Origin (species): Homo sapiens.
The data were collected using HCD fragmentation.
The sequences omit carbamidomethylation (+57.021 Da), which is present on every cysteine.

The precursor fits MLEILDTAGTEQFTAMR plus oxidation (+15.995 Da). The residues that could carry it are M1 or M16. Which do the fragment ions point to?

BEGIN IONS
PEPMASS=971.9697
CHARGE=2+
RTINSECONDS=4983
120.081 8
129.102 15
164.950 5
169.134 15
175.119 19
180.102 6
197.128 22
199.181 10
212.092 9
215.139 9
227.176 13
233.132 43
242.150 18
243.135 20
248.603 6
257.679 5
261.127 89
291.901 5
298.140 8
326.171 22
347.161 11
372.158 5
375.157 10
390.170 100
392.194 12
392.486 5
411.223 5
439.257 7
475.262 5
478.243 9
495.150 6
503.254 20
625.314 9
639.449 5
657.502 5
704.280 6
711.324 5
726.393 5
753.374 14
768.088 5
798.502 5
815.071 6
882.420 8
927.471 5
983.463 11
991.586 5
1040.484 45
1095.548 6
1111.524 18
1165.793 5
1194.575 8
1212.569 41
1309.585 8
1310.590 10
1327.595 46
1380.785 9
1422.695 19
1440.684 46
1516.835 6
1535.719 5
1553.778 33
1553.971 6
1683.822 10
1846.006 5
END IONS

The modification is placed on M1, which gives M[Oxidation]LEILDTAGTEQFTAMR. A modification at M1 accounts for b2 at 261.127, b3 at 390.170 and y13 at 1440.684, whereas one at M16 does not.

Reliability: 0.99
Assignments: immonium F at 120.081, y1 at 175.119, b2-CH4SO at 197.128, internal IL-CO at 199.181, internal LE-CO at 215.139, internal IL at 227.176, a2 at 233.132, internal LE at 243.135, b2 at 261.127, b3-CH4SO at 326.171, b3-H2O at 372.158, b3 at 390.170, b4-CH4SO at 439.257, a4 at 475.262, y4 at 478.243, b4 at 503.254, y5 at 625.314, y6 at 753.374, y7 at 882.420, y8 at 983.463, y9 at 1040.484, y10 at 1111.524, y11 at 1212.569, y12-H2O at 1309.585, y12-H2O+i at 1310.590, y12 at 1327.595, y13 at 1440.684, y14 at 1553.778